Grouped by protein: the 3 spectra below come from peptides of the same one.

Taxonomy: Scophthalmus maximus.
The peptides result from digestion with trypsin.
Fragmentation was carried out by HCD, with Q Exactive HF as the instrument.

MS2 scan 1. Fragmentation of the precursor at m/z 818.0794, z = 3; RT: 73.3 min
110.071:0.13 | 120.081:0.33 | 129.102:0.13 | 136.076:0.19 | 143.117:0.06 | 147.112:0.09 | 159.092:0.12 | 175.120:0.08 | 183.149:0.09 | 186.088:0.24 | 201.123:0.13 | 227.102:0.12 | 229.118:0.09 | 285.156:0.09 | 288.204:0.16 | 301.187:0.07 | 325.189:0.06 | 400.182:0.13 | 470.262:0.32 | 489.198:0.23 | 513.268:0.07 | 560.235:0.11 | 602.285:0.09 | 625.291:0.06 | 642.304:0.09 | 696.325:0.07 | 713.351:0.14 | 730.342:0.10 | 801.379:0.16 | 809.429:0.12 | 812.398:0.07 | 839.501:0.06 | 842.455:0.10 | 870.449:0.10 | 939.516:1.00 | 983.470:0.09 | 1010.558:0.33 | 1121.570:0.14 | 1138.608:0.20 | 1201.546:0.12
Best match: ANVDIEAPEFDIQAPELDIAGPK, 99%
What each peak is: 147.112: y1, 301.187: y3, 842.455: y8, 939.516: y9, 470.262: y9^2+, 1010.558: y10, 1138.608: y11, 870.449: y16^2+, 186.088: b2, 285.156: b3, 400.182: b4, 513.268: b5, 642.304: b6, 713.351: b7, 1201.546: b11, 129.102: y1-H2O, 1121.570: y11-NH3, 625.291: b6-NH3, 696.325: b7-NH3, 812.398: precursor-NH3^3+, 201.123: int DI-CO, 227.102: int PE, 229.118: int DI, 489.198: int PEFD, 602.285: int PEFDI, 730.342: int PEFDIQ, 120.081: immonium F

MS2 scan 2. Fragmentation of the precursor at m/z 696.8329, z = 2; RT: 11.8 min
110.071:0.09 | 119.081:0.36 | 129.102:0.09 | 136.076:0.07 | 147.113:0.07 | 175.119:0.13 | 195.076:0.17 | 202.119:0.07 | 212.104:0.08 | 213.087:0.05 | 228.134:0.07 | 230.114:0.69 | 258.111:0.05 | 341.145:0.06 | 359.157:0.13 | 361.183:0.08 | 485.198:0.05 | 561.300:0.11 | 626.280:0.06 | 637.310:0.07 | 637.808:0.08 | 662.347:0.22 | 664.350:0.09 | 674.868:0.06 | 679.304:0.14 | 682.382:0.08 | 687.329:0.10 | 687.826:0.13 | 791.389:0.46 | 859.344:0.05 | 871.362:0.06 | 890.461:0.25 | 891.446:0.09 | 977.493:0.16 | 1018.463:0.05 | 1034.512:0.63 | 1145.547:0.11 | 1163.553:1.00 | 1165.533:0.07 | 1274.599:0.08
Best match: TQEGSVETSLGER, 99%
What each peak is: 175.119: y1, 361.183: y3, 561.300: y5, 662.347: y6, 791.389: y7, 890.461: y8, 977.493: y9, 1034.512: y10, 1163.553: y11, 230.114: b2, 359.157: b3, 1145.547: y11-H2O, 1274.599: y12-NH3, 637.310: y12-H2O^2+, 212.104: b2-H2O, 213.087: b2-NH3, 341.145: b3-H2O, 485.198: b5-H2O, 202.119: a2, 687.826: precursor-H2O^2+, 258.111: int QE, 637.808: y12-H2O^2+ isotope

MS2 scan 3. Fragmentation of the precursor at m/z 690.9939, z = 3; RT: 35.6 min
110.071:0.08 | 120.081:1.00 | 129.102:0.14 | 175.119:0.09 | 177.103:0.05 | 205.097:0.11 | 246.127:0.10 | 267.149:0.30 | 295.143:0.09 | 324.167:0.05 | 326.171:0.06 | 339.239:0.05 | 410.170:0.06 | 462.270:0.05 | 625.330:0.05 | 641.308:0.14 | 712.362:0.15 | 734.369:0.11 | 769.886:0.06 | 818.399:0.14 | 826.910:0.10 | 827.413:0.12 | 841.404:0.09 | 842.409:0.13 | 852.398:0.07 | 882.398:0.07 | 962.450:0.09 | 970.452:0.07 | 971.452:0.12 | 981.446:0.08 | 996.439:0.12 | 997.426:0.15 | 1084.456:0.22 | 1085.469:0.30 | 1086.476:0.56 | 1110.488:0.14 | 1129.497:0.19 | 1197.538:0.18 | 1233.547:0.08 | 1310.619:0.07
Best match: FGGSSPDIILSGDDEDYKR, 98%
What each peak is: 175.119: y1, 997.426: y8, 1084.456: y9, 1197.538: y10, 1310.619: y11, 712.362: y12^2+, 818.399: y14^2+, 962.450: y18^2+, 205.097: b2, 177.103: a2, 326.171: int PDI, 120.081: immonium F
Probable second peptide in the scan: FFDEESYSSLR (2+), giving 295.143: b2, 410.170: b3, 462.270: y4, 625.330: y5, 841.404: y7, 970.452: y8, 1085.469: y9

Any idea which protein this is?
Putative neuroblast differentiation-associated protein AHNAK (SMAX5B_002464, A0A2U9C6B7).